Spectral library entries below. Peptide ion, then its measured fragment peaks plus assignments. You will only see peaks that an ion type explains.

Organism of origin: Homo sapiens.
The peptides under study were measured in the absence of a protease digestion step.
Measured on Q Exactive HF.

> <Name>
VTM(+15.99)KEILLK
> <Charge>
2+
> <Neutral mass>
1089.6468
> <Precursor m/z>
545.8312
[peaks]
84.045[12%] = immonium E-H2O
84.081[89%] = immonium K-NH3
86.097[76%] = immonium L/I
129.102[76%] = y_1-H2O
130.086[51%] = y_1-NH3
147.112[100%] = y_1
173.128[39%] = a_2
201.122[21%] = b_2
260.195[33%] = y_2
356.216[9%] = int EIL
445.773[10%] = y_7^2
464.296[25%] = y_8-CH4SO^2
496.297[23%] = y_8^2
513.829[15%] = precursor-CH4SO^2
597.390[12%] = y_5-H2O
615.405[11%] = y_5
718.373[8%] = b_6
743.502[24%] = y_6
767.468[16%] = b_7-CH4SO
890.530[8%] = y_7
891.533[8%] = y_7 isotope
Posterior probability: 0.99

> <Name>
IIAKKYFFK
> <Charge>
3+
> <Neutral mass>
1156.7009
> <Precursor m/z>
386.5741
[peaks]
84.081[29%] = immonium K-NH3
86.097[100%] = immonium L/I
101.108[1%] = immonium K
120.081[12%] = immonium F
129.102[51%] = y_1-H2O
130.086[7%] = y_1-NH3
136.075[7%] = immonium Y
147.112[9%] = y_1
199.180[11%] = a_2
276.169[1%] = y_2-H2O
294.180[6%] = y_2
422.242[1%] = y_6-NH3^2
430.752[2%] = y_6^2
441.247[4%] = y_3
466.273[3%] = y_7^2
522.817[2%] = y_8^2
586.300[1%] = y_4-H2O
604.311[7%] = y_4
732.405[7%] = y_5
860.502[3%] = y_6
931.541[2%] = y_7
Posterior probability: 0.99